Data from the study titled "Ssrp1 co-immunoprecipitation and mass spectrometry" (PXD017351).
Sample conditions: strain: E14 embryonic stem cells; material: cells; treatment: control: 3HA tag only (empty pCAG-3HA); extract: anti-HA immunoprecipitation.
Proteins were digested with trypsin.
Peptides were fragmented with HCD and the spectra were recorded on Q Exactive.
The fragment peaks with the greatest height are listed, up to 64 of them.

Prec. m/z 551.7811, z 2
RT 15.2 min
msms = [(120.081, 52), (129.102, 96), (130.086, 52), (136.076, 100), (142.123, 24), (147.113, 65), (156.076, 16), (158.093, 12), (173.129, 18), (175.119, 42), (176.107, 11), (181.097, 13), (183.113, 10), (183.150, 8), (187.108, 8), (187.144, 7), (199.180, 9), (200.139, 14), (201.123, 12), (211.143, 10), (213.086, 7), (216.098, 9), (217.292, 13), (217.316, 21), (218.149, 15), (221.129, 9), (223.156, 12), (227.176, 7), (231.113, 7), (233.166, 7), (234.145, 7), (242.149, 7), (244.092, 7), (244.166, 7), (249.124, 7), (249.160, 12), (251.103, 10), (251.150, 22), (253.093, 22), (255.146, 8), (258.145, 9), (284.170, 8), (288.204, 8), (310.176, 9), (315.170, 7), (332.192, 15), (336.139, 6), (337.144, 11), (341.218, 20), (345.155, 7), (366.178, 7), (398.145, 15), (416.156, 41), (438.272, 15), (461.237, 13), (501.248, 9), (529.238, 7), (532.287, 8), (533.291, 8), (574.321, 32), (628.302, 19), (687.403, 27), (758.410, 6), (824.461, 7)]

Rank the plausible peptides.
YDHLLENAK
Certainty: secure

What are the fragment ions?
  136.08 immonium Y
  129.10 y1-H2O
  147.11 y1
  130.09 y1-NH3
  416.16 b3
  574.32 y5
  687.40 y6
  332.19 y3
  218.15 y2
  398.15 b3-H2O
  200.14 y2-H2O
  461.24 y4
  201.12 y2-NH3
  251.10 a2
  501.25 a4
  529.24 b4
  824.46 y7
  366.18 internal-DHL

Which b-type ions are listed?
b3 and b4.

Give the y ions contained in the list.
y1, y2, y3, y4, y5, y6 and y7.

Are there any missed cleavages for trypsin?
No.